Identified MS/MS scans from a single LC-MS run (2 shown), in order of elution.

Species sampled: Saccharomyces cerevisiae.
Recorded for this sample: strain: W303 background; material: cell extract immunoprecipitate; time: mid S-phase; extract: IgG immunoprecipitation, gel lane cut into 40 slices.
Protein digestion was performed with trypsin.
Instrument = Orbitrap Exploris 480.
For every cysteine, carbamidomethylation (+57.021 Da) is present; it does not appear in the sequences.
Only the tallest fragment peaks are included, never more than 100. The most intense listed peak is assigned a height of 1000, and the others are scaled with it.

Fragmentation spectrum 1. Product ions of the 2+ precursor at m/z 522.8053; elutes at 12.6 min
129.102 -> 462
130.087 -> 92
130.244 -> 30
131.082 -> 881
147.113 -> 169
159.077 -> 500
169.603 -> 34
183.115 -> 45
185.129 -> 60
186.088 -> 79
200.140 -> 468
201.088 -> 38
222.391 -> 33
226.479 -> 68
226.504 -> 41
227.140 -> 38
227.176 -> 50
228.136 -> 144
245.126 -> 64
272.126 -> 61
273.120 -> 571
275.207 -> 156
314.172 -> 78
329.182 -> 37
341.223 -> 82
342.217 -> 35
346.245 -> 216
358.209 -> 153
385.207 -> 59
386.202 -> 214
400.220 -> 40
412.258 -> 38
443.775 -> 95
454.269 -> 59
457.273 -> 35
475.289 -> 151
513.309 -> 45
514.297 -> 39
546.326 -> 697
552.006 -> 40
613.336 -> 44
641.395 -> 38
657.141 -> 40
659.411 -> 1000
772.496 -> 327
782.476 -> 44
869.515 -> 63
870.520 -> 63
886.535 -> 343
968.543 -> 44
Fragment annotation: 147.113 y1; 275.207 y2; 346.245 y3; 475.289 y4; 886.535 y8; 443.775 y8^2; 159.077 b2; 400.220 b4; 129.102 y1-18; 130.087 y1-17; 457.273 y4-18; 869.515 y8-17; 131.082 a2; 514.297 precursor-17^2; 314.172 LEA internal; 329.182 EAK internal; 412.258 QLGL internal; 870.520 y8-17 13C
Potential peptides:
1. GTQLGLEAKK (90%)
Organism: Saccharomyces cerevisiae

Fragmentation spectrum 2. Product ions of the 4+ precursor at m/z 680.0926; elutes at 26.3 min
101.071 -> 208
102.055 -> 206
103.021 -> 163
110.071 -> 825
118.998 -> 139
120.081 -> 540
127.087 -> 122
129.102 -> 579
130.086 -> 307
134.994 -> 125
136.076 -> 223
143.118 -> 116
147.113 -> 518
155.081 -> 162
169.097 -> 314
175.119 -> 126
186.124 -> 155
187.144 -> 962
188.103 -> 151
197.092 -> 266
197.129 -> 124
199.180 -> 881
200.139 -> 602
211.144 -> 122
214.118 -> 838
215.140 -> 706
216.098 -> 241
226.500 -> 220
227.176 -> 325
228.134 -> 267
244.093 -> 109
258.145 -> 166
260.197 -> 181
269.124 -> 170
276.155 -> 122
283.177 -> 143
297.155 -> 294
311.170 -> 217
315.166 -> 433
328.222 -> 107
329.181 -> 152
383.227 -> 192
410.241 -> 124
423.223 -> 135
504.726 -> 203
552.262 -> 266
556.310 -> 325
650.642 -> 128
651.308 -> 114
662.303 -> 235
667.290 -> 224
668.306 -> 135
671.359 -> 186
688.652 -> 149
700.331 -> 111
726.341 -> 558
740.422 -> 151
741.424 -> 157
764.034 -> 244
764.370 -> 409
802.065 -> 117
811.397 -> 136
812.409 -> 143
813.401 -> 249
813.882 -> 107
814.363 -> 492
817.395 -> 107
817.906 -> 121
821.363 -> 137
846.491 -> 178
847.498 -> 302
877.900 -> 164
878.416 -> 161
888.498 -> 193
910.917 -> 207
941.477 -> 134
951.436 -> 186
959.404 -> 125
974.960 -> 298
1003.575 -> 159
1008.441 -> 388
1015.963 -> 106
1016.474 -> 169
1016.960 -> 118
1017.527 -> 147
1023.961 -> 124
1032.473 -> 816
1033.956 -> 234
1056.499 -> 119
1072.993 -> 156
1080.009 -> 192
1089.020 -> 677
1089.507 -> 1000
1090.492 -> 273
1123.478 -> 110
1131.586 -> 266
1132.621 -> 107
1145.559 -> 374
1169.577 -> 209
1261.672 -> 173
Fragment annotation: 147.113 y1; 276.155 y2; 423.223 y3; 552.262 y4; 667.290 y5; 814.363 y6; 951.436 y7; 1008.441 y8; 504.726 y8^2; 1123.478 y9; 817.395 y13^2; 974.960 y16^2; 1032.473 y17^2; 688.652 y17^3; 1089.020 y18^2; 726.341 y18^3; 1145.559 y19^2; 764.034 y19^3; 214.118 b2; 315.166 b3; 129.102 y1-18; 130.086 y1-17; 258.145 y2-18; 1023.961 y17-17^2; 1080.009 y18-18^2; 197.092 b2-17; 297.155 b3-18; 410.241 b4-18; 1017.527 b18-17^2; 186.124 a2; 311.170 NTL-18 internal; 328.222 TLI internal; 329.181 NTL internal; 101.071 imm Q; 102.055 imm E; 110.071 imm H; 120.081 imm F; 764.370 y19^3 13C
Potential peptides:
1. VNTLILDEADRLLQDGHFDEFEK (99%)
Organism: Saccharomyces cerevisiae